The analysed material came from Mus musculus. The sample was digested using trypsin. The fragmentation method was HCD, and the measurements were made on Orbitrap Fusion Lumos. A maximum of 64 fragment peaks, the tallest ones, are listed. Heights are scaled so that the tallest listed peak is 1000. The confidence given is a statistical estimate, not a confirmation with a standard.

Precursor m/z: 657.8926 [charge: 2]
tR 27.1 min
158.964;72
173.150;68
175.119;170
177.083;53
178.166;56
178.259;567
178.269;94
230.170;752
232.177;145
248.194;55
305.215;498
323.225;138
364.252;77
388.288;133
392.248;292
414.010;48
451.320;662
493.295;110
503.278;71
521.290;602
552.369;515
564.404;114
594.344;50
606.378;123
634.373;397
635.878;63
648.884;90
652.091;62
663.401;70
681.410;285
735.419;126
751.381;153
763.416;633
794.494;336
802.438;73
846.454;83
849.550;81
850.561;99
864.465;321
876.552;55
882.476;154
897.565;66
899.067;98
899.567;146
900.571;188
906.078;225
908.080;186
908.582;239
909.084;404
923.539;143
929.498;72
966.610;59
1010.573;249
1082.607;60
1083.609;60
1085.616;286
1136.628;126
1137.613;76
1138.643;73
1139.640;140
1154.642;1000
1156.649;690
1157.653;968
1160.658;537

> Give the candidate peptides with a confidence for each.
RHGLGIETK(+304.21)
How sure: 0.95

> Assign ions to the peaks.
305.215 (tag ion), 451.320 (y1), 493.295 (a5), 503.278 (b5-H2O), 521.290 (b5), 552.369 (y2), 606.378 (a6), 634.373 (b6), 648.884 (prec-H2O²⁺), 663.401 (y3-H2O), 681.410 (y3), 763.416 (b7), 794.494 (y4), 846.454 (b8-H2O), 864.465 (b8)

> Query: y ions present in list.
y1, y2, y3 and y4.

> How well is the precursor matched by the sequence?
Error in ppm: -2.6 (calculated m/z 657.8943).